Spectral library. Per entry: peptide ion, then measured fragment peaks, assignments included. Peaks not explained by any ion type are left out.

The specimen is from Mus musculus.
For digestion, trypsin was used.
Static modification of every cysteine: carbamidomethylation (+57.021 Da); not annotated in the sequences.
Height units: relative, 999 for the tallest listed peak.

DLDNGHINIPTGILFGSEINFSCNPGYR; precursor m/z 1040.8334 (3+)
    110.071 <129> [imm(H)]
    120.081 <445> [imm(F)]
    136.076 <265> [imm(Y)]
    171.113 <101> [int(GI)]
    175.119 <263> [y1]
    199.107 <89> [int(PT)]
    201.124 <106> [a2]
    215.139 <81> [int(EI-28)]
    228.134 <108> [int(IN)]
    233.165 <80> [int(LF-28)]
    238.118 <102> [y4-17^2]
    243.134 <68> [int(EI)]
    256.129 <143> [int(PTG)]
    261.159 <64> [int(LF)]
    338.180 <81> [y2]
    341.218 <300> [int(INI)]
    369.214 <156> [int(IPTG)]
    475.229 <95> [y4-17]
    482.299 <97> [int(PTGIL)]
    492.256 <701> [y4]
    606.300 <263> [y5]
    615.300 <179> [b12-18^2]
    624.302 <254> [b12^2]
    652.265 <158> [b6]
    680.845 <261> [b13^2]
    737.383 <158> [b14^2]
    765.349 <176> [b7]
    766.335 <343> [y6]
    853.361 <597> [y7]
    879.395 <347> [b8]
    964.482 <124> [a9]
    992.480 <999> [b9]
    1000.430 <372> [y8]
    1097.449 <73> [y9-17]
    1114.471 <674> [y9]
    1227.555 <360> [y10]
    1247.603 <306> [b12]
    1356.602 <105> [y11]
    1360.683 <236> [b13]
    1443.626 <113> [y12]
    1473.776 <118> [b14]
    1500.656 <287> [y13]
    1647.721 <157> [y14]
Probability: 99%

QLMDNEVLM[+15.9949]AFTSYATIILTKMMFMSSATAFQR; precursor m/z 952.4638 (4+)
    104.053 <337> [imm(M)]
    120.081 <999> [imm(F)]
    136.076 <364> [imm(Y)]
    175.118 <257> [y1]
    187.144 <92> [int(TI-28)]
    197.128 <144> [int(TI-18)]
    215.140 <89> [int(TI)]
    227.174 <106> [int(II)]
    230.149 <144> [int(TK)]
    242.149 <149> [b2]
    249.122 <119> [int(FT)]
    261.125 <143> [int(LM[+15.9949])]
    450.244 <182> [y3]
    521.281 <200> [y4]
    622.329 <299> [y5]
    693.363 <294> [y6]
    714.279 <160> [b6-17]
    768.374 <92> [y13^2]
    780.399 <282> [y7]
    813.347 <159> [b7-17]
    818.875 <102> [y14^2]
    830.369 <198> [b7]
    867.433 <640> [y8]
    875.419 <110> [y15^2]
    931.979 <115> [y16^2]
    932.472 <182> [y16^2 M+1]
    943.460 <161> [b8]
    998.472 <306> [y9]
    1039.031 <183> [y18^2]
    1065.556 <142> [y19-18^2]
    1090.485 <122> [b9]
    1144.491 <157> [b10-17]
    1145.538 <266> [y10]
    1161.519 <372> [b10]
    1199.587 <157> [y21^2]
    1200.601 <182> [b21^2]
    1276.581 <196> [y11]
    1407.612 <214> [y12]
    1636.764 <156> [y14]
Probability: 98%